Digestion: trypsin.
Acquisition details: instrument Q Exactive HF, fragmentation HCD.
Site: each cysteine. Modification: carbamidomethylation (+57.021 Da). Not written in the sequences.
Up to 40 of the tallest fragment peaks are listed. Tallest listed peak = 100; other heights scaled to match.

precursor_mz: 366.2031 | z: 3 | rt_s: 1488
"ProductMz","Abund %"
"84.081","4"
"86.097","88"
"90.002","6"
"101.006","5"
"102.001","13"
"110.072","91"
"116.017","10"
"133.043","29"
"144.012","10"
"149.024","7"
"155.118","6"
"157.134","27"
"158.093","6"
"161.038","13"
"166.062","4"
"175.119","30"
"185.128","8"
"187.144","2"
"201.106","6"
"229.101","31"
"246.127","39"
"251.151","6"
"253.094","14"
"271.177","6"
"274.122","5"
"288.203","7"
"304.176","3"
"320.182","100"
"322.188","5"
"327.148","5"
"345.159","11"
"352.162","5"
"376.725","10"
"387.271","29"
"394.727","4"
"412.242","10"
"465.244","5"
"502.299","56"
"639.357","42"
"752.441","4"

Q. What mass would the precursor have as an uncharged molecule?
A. M = (m/z − 1.00728) × 3 = 1095.587 Da.

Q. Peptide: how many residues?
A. A total of 9 residues.

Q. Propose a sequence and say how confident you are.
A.
#1 CLAIHDVIR: confident

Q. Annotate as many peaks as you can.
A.
y(5)(2+)	320.182
immonium H	110.072
immonium L/I	86.097
y(4)	502.299
y(5)	639.357
a(2)	246.127
y(1)	175.119
a(1)	133.043
y(3)	387.271
int. LA-CO	157.134
int. HD	253.094
b(3)	345.159
y(6)(2+)	376.725
y(7)(2+)	412.242
int. LA	185.128
y(2)	288.203
y(2)-NH3	271.177
int. IH	251.151
y(1)-NH3	158.093
int. HDV	352.162
int. AIH	322.188
int. IHDV	465.244
b(3)-H2O	327.148
b(2)	274.122
y(6)	752.441